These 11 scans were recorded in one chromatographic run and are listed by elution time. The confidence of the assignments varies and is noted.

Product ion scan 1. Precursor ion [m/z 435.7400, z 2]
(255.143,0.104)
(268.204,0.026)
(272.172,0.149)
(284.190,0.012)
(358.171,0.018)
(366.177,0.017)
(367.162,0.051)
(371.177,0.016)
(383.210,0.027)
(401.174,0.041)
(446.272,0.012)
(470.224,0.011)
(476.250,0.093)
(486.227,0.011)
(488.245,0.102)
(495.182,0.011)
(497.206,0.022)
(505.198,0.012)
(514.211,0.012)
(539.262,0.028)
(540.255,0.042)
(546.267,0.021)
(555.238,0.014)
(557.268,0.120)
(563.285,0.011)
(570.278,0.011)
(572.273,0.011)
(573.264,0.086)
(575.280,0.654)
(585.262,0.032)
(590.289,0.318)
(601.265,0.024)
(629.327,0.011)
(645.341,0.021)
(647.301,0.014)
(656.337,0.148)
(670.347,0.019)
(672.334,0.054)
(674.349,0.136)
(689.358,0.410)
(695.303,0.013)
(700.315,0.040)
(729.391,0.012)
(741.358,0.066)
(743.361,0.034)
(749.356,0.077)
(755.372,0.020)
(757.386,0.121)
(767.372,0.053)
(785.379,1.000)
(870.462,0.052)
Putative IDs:
1. LT(-18.01)VSSEPR, 0.90
Chemical formula: C37H63N11O13
Theoretical neutral mass: 869.4607 Da
Mass error: +5.5 ppm
Bonds covered: 5 of 7
Source protein: Large ribosomal subunit protein bL34 (rpmH, A0A1B2U1E7)
Residues: 43-50
Labelled peaks: 272.17 (y2), 488.25 (y4), 575.28 (y5), 674.35 (y6), 757.39 (y7), 255.14 (y2-NH3), 557.27 (y5-H2O), 656.34 (y6-H2O), 268.20 (a3)

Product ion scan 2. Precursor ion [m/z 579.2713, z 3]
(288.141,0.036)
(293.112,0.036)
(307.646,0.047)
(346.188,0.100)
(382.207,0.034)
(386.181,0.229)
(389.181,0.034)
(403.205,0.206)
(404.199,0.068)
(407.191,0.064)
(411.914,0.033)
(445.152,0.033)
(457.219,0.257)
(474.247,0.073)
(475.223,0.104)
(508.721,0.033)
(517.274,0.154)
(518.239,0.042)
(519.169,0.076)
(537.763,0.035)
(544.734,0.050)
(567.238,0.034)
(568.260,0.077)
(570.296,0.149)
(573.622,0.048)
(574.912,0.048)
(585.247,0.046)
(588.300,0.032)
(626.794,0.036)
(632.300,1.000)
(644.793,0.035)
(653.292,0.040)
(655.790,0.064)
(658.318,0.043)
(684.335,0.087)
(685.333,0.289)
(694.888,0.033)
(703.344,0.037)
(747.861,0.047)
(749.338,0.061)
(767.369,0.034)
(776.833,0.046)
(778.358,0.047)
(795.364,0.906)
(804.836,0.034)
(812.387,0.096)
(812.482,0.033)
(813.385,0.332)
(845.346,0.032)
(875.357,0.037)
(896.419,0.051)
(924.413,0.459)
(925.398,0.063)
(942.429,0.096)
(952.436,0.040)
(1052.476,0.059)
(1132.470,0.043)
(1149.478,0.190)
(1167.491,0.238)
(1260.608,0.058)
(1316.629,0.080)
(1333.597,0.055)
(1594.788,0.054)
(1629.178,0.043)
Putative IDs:
1. RTTTGDYEQD(-18.01)LAGGNR, 0.85
Chemical formula: C70H110N24O28
Theoretical neutral mass: 1734.7921 Da
Mass error: -0.0 ppm
Bonds covered: 9 of 15
Source protein: Protein translocase subunit SecY (secY, A0A1M7D911)
Residues: 251-266
Labelled peaks: 346.19 (y3), 403.21 (y4), 474.25 (y5), 684.34 (y7), 812.39 (y8), 517.27 (b5), 632.30 (b6), 795.36 (b7), 924.41 (b8), 1052.48 (b9), 1149.48 (b10), 1333.60 (b12), 386.18 (y4-NH3), 457.22 (y5-NH3), 570.30 (y6-NH3), 307.65 (b6-H2O 2+), 389.18 (b7-H2O 2+), 1132.47 (b10-NH3), 767.37 (a7), 293.11 (YE internal)

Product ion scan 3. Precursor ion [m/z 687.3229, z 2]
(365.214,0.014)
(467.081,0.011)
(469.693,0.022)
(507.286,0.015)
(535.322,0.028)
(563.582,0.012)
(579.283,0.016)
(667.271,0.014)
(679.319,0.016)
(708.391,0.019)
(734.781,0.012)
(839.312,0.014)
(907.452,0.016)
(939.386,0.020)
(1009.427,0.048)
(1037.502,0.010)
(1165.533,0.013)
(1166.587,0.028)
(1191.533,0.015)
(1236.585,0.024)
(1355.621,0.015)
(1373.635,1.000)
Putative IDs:
1. HAEEEAGDVAFAK, 0.90
Chemical formula: C59H88N16O22
Theoretical neutral mass: 1372.6259 Da
Mass error: +3.9 ppm
Bonds covered: 7 of 12
Source protein: Phosphoglycerate kinase (pgk, A0A1M6PP41)
Residues: 118-130
Termini: one end was not made by the enzyme
Labelled peaks: 365.21 (y3), 535.32 (y5), 907.45 (y9), 1165.53 (y11), 1236.59 (y12), 667.27 (b6), 839.31 (b8), 469.69 (b9 2+), 1009.43 (b10), 1373.64 (p)

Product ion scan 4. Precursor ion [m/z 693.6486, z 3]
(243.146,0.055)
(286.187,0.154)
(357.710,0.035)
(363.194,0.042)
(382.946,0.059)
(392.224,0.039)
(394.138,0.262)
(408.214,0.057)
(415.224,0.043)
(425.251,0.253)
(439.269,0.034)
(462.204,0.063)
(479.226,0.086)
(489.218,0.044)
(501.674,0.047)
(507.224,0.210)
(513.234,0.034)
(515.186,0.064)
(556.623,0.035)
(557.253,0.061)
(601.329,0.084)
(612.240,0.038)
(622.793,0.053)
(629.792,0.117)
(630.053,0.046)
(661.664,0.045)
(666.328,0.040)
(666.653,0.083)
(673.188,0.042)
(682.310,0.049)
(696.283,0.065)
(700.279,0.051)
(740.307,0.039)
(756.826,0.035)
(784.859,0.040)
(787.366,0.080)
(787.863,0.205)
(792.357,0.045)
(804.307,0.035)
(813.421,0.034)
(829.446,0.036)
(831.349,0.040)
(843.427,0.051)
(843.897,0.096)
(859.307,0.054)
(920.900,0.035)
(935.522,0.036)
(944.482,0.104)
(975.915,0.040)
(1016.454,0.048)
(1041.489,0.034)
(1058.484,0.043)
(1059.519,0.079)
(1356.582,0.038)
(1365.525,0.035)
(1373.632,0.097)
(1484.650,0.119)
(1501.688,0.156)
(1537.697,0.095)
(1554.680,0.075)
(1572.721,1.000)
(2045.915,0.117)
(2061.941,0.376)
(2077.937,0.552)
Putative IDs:
1. KNC(+47.98)LAQDEANDDLYYKK, 0.85
Chemical formula: C87H135N23O34S
Theoretical neutral mass: 2077.9262 Da
Mass error: -1.1 ppm
Bonds covered: 11 of 16
Labelled peaks: 601.33 (y4), 357.71 (y5 2+), 829.45 (y6), 415.22 (y6 2+), 944.48 (y7), 629.79 (y10 2+), 1373.63 (y11), 1501.69 (y12), 1572.72 (y13), 975.92 (y16 2+), 243.15 (b2), 394.14 (b3), 507.22 (b4), 1365.53 (b12), 1041.49 (y8-NH3), 1356.58 (y11-NH3), 1484.65 (y12-NH3), 1554.68 (y13-H2O), 489.22 (b4-H2O), 804.31 (b7-NH3), 479.23 (a4)

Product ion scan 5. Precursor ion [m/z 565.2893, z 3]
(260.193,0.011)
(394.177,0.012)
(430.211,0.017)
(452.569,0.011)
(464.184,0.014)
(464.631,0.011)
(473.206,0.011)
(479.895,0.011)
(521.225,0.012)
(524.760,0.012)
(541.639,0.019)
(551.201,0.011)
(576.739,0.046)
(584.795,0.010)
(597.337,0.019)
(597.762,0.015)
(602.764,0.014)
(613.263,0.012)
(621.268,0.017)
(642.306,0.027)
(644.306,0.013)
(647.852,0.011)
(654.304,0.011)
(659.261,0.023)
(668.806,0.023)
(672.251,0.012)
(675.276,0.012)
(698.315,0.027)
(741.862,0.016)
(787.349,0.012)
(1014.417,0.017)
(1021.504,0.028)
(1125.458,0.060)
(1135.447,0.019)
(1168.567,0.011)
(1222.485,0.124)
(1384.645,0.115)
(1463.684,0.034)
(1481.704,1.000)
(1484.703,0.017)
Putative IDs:
1. LVPTDFSEHAEHALK, 0.99
Chemical formula: C76H116N20O24
Theoretical neutral mass: 1692.8471 Da
Mass error: -0.6 ppm
Bonds covered: 7 of 14
Termini: one end was not made by the enzyme
Labelled peaks: 260.19 (y2), 597.34 (y5), 1021.50 (y9), 1168.57 (y10), 584.80 (y10 2+), 642.31 (y11 2+), 1384.65 (y12), 1481.70 (y13), 1463.68 (y13-H2O)

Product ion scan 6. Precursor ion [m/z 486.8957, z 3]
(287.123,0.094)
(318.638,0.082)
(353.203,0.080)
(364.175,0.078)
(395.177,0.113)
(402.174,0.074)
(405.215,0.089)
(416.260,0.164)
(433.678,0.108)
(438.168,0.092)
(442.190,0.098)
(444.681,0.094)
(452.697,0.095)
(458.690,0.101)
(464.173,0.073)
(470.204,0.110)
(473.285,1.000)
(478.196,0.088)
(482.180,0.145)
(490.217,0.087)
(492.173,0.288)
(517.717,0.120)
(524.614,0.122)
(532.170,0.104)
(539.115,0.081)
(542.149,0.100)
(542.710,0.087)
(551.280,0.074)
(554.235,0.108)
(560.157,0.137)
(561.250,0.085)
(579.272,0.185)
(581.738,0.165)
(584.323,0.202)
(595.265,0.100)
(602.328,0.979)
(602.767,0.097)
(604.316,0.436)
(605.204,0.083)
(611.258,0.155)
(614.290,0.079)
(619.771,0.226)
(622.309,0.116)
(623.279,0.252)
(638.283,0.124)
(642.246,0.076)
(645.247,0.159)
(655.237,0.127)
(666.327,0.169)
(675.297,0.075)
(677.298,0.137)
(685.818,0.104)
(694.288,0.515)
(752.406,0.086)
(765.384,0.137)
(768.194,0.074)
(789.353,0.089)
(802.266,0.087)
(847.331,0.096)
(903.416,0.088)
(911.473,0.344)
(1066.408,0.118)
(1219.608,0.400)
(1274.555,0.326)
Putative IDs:
1. ALLEAGDYEGLQR with an aluminium ion in place of three protons (+23.958 Da) (unlocalised), 0.90
Source protein: Small ribosomal subunit protein uS14 (rpsN, A5FN08)
Residues: 26-38
Labelled peaks: 416.26 (y3), 473.29 (y4), 602.33 (y5), 765.38 (y6), 452.70 (y7 2+), 1274.56 (y11), 694.29 (b7), 584.32 (y5-H2O), 685.82 (y12-NH3 2+)

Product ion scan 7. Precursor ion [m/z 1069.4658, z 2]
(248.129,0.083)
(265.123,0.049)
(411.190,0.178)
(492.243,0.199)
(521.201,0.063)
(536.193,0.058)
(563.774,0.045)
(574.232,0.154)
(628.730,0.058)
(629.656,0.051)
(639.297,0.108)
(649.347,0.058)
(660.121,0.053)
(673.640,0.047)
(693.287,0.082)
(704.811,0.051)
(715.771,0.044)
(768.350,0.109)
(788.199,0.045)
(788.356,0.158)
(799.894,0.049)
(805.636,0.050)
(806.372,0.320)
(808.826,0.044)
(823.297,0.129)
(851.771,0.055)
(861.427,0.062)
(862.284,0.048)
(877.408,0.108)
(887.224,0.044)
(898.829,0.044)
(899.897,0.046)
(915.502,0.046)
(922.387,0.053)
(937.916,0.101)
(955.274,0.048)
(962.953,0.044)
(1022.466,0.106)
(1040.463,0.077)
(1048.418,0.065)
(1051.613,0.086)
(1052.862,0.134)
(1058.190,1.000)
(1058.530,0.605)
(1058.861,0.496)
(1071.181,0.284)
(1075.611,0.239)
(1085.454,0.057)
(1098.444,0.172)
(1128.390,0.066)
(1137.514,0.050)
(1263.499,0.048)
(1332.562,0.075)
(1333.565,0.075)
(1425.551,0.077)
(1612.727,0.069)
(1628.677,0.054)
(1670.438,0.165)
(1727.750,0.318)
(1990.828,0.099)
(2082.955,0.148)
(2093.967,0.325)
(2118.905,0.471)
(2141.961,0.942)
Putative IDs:
1. FGSNDATIAYDSQEEVYTQ, 0.99
Chemical formula: C92H132N22O37
Theoretical neutral mass: 2136.9124 Da
Mass error: +2.2 ppm
Bonds covered: 11 of 18
Source protein: Susd and RagB outer membrane lipoprotein (SAMN05444388_10227, A0A1M5IBB6)
Residues: 160-178
Termini: one end was not made by the enzyme
Labelled peaks: 248.13 (y2), 411.19 (y3), 639.30 (y5), 768.35 (y6), 1332.56 (y11), 1990.83 (y18), 521.20 (b5), 693.29 (b7), 806.37 (b8), 877.41 (b9), 1040.46 (b10), 1628.68 (b15), 1727.75 (b16), 492.24 (y4-H2O), 574.23 (b6-H2O), 788.36 (b8-H2O), 1022.47 (b10-H2O), 1333.57 (y11 isotope)

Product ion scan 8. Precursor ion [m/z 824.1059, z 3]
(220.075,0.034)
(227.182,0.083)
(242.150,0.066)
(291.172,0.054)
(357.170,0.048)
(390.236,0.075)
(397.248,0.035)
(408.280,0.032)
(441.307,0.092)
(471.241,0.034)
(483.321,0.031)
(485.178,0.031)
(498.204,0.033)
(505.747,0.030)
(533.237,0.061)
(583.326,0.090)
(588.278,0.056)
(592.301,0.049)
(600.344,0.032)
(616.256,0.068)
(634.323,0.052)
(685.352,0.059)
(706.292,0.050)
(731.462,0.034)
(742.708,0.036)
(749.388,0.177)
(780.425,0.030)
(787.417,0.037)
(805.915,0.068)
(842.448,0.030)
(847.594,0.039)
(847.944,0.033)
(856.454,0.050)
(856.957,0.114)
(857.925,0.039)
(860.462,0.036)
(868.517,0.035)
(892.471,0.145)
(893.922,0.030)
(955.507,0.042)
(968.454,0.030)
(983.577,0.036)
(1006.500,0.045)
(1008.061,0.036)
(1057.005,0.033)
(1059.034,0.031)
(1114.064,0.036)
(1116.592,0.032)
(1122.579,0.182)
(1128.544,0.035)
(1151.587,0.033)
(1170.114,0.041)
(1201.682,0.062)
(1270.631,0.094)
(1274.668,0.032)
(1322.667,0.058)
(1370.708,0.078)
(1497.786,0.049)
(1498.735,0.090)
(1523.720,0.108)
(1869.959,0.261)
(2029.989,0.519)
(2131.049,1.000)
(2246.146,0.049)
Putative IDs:
1. ILLTC(+57.02)SATIGAVSNSDHQLVVSGK, 0.99
Chemical formula: C105H180N30O36S
Theoretical neutral mass: 2469.2897 Da
Mass error: +2.5 ppm
Bonds covered: 12 of 23
Source protein: Large ribosomal subunit protein uL2 (rplB, A5FMZ7)
Residues: 184-207
Termini: one end was not made by the enzyme
Labelled peaks: 291.17 (y3), 390.24 (y4), 592.30 (y11 2+), 1270.63 (y12), 685.35 (y13 2+), 1497.79 (y15), 749.39 (y15 2+), 805.92 (y16 2+), 856.45 (y17 2+), 1869.96 (y19), 2029.99 (y20), 2131.05 (y21), 1122.58 (y22 2+), 441.31 (b4), 860.46 (b8), 847.94 (y17-NH3 2+), 1006.50 (y20-H2O 2+), 1057.01 (y21-H2O 2+), 1114.06 (y22-NH3 2+), 1170.11 (y23-H2O 2+), 583.33 (b5-H2O), 842.45 (b8-H2O), 242.15 (QL internal)

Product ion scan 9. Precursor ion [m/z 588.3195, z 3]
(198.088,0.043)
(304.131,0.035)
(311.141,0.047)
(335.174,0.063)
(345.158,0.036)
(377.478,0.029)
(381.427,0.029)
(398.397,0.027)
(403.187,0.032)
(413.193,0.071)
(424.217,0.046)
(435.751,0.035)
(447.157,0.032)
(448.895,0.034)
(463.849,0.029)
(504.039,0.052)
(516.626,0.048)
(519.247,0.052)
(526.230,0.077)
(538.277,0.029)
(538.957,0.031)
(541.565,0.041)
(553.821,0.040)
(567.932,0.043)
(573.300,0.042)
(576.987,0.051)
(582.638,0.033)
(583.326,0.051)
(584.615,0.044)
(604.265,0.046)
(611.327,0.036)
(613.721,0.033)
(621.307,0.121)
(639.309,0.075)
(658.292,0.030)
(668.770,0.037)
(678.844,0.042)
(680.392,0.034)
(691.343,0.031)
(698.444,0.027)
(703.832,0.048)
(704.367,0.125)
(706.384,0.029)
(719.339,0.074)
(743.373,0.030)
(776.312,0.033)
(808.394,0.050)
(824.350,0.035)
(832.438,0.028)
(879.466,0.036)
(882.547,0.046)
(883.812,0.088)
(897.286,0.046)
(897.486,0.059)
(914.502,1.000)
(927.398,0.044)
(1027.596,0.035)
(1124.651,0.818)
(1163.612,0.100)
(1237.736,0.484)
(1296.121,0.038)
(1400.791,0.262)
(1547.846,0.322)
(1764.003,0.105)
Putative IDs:
1. NTFYLPIPLK(+57.02)SNNGK, 0.90
Chemical formula: C81H127N21O23
Theoretical neutral mass: 1761.9414 Da
Mass error: -2.7 ppm
Bonds covered: 8 of 14
Labelled peaks: 519.25 (y5), 704.37 (y6), 914.50 (y8), 1027.60 (y9), 1124.65 (y10), 1237.74 (y11), 1400.79 (y12), 1547.85 (y13), 516.63 (y13 3+), 526.23 (b4), 639.31 (b5), 897.49 (y8-NH3), 553.82 (y10-H2O 2+), 198.09 (b2-H2O), 345.16 (b3-H2O), 621.31 (b5-H2O), 719.34 (b6-NH3), 832.44 (b7-NH3), 335.17 (a3), 582.64 (p-NH3 3+), 311.14 (FY internal)

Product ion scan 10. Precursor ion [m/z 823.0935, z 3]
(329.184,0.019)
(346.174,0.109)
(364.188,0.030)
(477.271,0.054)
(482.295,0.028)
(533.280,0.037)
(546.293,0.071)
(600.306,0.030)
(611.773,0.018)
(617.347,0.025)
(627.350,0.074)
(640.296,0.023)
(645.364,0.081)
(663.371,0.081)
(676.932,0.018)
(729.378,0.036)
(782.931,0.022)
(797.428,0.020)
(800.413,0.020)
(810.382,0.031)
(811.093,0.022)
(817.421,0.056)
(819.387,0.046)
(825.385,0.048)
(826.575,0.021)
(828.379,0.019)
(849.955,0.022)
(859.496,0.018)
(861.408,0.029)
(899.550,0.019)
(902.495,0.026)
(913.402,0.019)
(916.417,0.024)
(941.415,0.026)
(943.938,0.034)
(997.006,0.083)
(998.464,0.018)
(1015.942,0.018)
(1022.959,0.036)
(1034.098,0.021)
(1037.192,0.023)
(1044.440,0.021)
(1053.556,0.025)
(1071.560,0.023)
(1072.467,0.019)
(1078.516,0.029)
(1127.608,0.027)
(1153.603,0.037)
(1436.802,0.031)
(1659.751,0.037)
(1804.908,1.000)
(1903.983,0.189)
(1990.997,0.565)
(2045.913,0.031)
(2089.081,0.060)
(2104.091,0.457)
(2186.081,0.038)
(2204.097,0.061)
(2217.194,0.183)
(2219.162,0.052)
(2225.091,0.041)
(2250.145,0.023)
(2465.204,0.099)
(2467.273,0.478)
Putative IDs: not identified

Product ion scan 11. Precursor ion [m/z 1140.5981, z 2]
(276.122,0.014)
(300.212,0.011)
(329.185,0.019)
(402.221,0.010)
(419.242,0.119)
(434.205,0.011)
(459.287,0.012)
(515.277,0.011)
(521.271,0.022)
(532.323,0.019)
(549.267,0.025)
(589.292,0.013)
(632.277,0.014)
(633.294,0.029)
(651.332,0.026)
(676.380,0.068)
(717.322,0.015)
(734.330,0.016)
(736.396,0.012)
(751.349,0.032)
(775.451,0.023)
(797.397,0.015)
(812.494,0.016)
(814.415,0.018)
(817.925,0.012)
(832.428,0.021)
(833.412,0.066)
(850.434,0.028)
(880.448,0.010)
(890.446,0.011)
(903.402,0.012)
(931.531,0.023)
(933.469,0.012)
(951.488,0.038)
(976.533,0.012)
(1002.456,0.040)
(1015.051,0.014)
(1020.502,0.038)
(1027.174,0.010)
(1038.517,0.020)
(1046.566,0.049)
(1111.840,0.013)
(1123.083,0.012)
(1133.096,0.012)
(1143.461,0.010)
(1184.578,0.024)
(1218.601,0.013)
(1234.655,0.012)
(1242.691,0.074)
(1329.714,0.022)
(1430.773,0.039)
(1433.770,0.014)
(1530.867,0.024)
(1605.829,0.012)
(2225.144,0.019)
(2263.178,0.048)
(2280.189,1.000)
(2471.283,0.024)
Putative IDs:
1. TNLGYTTVTSPVN(+0.98)GVVGSIPFR, 0.98
Chemical formula: C102H162N26O33
Theoretical neutral mass: 2279.1798 Da
Mass error: +0.8 ppm
Bonds covered: 11 of 21
Source protein: Efflux transporter periplasmic adaptor subunit (BKM63_20020, A0A1J7BNH0)
Residues: 166-187
Labelled peaks: 419.24 (y3), 532.32 (y4), 676.38 (y6), 775.45 (y7), 931.53 (y9), 1046.57 (y10), 1242.69 (y12), 1329.71 (y13), 1430.77 (y14), 329.19 (b3), 549.27 (b5), 850.43 (b8), 951.49 (b9), 1038.52 (b10), 1234.66 (b12), 402.22 (y3-NH3), 633.29 (b6-NH3), 734.33 (b7-NH3), 832.43 (b8-H2O), 833.41 (b8-NH3), 933.47 (b9-H2O), 1020.50 (b10-H2O), 521.27 (a5), 2280.19 (p)

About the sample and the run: The sample was taken from Flavobacterium johnsoniae. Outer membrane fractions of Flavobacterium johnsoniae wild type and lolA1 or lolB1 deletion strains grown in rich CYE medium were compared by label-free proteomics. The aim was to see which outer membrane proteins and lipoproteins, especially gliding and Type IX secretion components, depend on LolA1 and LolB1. The proteins underwent trypsin digestion. Acquisition instrument: timsTOF Pro.